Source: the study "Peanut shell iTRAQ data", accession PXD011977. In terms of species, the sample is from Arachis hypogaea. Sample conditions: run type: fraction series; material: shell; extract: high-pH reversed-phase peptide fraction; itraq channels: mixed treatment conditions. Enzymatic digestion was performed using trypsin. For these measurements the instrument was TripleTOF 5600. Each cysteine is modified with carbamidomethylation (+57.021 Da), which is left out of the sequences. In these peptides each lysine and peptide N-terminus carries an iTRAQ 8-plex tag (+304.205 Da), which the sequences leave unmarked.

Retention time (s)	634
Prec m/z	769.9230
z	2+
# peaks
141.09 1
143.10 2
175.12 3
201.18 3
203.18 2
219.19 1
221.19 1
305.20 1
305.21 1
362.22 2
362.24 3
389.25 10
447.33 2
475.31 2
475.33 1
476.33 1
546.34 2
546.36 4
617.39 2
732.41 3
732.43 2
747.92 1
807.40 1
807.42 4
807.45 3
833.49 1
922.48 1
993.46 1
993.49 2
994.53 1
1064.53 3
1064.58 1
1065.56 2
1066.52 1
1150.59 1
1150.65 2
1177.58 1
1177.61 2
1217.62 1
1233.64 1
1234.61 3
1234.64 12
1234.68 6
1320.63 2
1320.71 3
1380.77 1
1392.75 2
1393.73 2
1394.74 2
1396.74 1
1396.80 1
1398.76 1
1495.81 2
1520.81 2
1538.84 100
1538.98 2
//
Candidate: GLAADTTTDTIR
Posterior probability: 0.99
Modified residues: only the fixed ones
Precursor mass error: +3.9 ppm
Share of listed intensity explained: 18%
Backbone bonds with an ion: 7 of 11
From protein: RRM domain-containing protein (Ahy_B03g063115, A0A444ZWB2)
Location: 81-92
Species: Arachis hypogaea
Neutral mass: 1537.831 Da
Ion assignments: 175.12 (y1); 389.25 (y3); 807.42 (y7); 993.49 (y9); 1064.53 (y10); 1177.61 (y11); 362.24 (b1); 546.36 (b3); 617.39 (b4); 732.41 (b5); 1150.59 (b9); 1233.64 (b10-H2O); 447.33 (a2); 305.21 (intact tag)